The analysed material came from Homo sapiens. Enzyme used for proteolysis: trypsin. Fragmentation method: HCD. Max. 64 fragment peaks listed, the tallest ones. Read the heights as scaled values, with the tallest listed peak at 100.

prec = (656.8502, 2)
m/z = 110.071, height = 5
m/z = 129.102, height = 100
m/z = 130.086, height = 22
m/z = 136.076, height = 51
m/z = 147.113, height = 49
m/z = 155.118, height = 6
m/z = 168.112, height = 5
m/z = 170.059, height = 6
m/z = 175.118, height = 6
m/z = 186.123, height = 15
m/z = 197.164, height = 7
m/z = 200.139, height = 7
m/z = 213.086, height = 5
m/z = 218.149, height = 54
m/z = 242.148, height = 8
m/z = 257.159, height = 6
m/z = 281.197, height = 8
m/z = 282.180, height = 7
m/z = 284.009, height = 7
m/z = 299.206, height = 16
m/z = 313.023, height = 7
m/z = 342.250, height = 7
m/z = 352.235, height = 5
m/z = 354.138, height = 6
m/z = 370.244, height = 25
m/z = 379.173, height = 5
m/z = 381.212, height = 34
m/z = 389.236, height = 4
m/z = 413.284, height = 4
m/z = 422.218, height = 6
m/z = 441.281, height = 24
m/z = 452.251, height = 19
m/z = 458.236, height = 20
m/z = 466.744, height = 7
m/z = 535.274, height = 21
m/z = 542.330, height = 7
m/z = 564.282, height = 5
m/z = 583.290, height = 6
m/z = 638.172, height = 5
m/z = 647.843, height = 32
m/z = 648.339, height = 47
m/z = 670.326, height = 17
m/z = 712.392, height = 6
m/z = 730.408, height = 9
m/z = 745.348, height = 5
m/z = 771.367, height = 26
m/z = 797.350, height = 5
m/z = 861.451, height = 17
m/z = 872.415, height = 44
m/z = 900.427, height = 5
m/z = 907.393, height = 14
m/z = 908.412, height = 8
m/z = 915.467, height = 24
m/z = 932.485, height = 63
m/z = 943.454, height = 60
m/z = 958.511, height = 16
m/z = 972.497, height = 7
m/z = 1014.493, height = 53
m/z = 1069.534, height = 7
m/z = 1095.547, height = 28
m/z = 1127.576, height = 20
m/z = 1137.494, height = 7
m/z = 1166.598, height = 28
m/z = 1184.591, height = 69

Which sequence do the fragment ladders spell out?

Taking the precursor at m/z 656.8502 with its charge of 2+, we get a neutral mass of 1311.686 Da.

Take water plus a proton (19.018) as the start and read the y series from the C-terminus:
y1 147.113: +128.095 = K
y2 218.149: +71.036 = A
y3 381.212: +163.063 = Y
y4 452.251: +71.039 = A
y5 583.290: +131.039 = M
y6 670.326: +87.036 = S
y7 771.367: +101.041 = T
y8 872.415: +101.048 = T
y9 943.454: +71.039 = A
y10 1014.493: +71.039 = A
y11 1127.576: +113.083 = L/I
y12 1184.591: +57.015 = G
What is left from the last y ion to MH+: 128.10 = K

The b series is read from the N-terminus and starts from a proton (1.007):
b2 186.123: +185.116 = a gap, perhaps G + K
b3 299.206: +113.083 = L/I
b4 370.244: +71.038 = A
b5 441.281: +71.037 = A
b6 542.330: +101.049 = T
b8 730.408: +188.078 = a gap, perhaps G + M, or S + T
b9 861.451: +131.043 = M
b10 932.485: +71.034 = A
b11 1095.547: +163.062 = Y
What remains between the final b ion and the whole peptide (MH+, less water)? 199.14 = a gap, perhaps A + K

KGLAATTSMAYAK is the matched peptide, and its calculated mass is 1311.686 Da. The ladders do not distinguish L from I.

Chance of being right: 99%
Explained peaks:
129.102  y(1)-H2O
1184.591  y(12)
932.485  b(10)
943.454  y(9)
218.149  y(2)
1014.493  y(10)
136.076  imm Y
147.113  y(1)
648.339  parent-NH3^2
872.415  y(8)
381.212  y(3)
647.843  parent-H2O^2
1095.547  b(11)
771.367  y(7)
370.244  b(4)
915.467  b(10)-NH3
441.281  b(5)
130.086  y(1)-NH3
1127.576  y(11)
458.236  b(10)-NH3^2
452.251  y(4)
670.326  y(6)
861.451  b(9)
299.206  b(3)
186.123  b(2)
730.408  b(8)
242.148  internal-GLA
281.197  b(3)-H2O
342.250  a(4)
542.330  b(6)
200.139  y(2)-H2O
466.744  b(10)^2
282.180  b(3)-NH3
422.218  b(9)-H2O^2
583.290  y(5)
712.392  b(8)-H2O
168.112  b(2)-H2O
352.235  b(4)-H2O
413.284  a(5)